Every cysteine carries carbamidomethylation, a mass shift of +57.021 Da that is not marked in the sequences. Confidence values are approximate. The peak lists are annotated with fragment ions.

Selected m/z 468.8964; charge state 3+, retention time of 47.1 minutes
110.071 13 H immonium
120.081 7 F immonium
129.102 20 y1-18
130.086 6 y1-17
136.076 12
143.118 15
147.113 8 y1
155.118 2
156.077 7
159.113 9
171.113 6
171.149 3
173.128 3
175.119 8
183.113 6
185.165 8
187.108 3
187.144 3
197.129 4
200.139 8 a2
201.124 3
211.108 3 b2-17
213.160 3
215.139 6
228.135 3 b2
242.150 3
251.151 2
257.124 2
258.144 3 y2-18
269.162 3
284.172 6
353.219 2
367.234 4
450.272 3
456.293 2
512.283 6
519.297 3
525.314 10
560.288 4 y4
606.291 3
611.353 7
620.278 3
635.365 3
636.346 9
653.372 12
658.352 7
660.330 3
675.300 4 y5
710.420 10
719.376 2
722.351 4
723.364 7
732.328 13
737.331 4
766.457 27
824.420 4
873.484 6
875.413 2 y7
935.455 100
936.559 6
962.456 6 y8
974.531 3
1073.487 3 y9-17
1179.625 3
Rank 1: NLSQSSIDHFEK
Assignment confidence: 0.90
Mods: none
Theoretical neutral mass: 1403.6681 Da
Precursor mass error: -0.5 ppm
Share of listed intensity explained: 18%
Order not fixed by the main ion series: N1-L2, S3-Q4, S6-I7, H9-E11
Probably mixed in: LNSDTYVVHVEK, charge 3, m/z 468.58; its peaks: y4 512.283, y5 611.353, y6 710.420, y7 873.484, y8 974.531

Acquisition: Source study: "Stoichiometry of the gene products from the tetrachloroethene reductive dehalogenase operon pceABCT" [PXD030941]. Digestion: trypsin. Instrument of acquisition: Orbitrap Exploris 480.